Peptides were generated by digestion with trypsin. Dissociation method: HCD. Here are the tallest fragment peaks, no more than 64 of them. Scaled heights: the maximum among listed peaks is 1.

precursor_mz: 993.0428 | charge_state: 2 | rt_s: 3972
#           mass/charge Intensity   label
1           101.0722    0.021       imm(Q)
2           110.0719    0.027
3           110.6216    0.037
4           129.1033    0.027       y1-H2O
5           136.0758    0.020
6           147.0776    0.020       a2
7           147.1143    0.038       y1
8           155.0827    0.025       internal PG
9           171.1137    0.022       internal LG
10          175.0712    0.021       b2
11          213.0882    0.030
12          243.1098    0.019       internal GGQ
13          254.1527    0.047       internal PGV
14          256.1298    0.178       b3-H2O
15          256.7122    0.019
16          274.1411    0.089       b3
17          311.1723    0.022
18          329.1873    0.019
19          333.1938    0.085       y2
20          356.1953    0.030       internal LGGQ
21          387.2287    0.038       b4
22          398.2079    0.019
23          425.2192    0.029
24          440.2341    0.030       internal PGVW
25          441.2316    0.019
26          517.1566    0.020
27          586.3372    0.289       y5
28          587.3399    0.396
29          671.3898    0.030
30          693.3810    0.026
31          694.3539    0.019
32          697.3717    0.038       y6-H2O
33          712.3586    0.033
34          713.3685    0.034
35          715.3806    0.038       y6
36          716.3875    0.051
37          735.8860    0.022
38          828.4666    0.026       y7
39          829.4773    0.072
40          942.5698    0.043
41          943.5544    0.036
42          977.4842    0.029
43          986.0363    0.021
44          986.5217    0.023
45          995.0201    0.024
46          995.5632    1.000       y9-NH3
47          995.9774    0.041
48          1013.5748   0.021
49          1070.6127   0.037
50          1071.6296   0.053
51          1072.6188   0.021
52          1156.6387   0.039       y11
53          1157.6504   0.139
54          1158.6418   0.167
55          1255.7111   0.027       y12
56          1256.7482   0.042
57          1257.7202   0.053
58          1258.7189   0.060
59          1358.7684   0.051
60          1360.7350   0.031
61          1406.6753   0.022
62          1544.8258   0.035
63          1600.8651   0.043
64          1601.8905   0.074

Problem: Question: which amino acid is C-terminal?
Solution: Lysine [K].

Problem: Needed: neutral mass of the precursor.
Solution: Neutral mass = 2 × (m/z − 1.00728) = 1984.071 Da.

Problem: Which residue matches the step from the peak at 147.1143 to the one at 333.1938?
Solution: Here the gap is 186.0795, a match for tryptophan (W) with its residue mass of 186.0793.

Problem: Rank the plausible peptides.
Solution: SSVLGGQTVSGAILEPGVWK
Estimated probability: 0.99
Also possible: none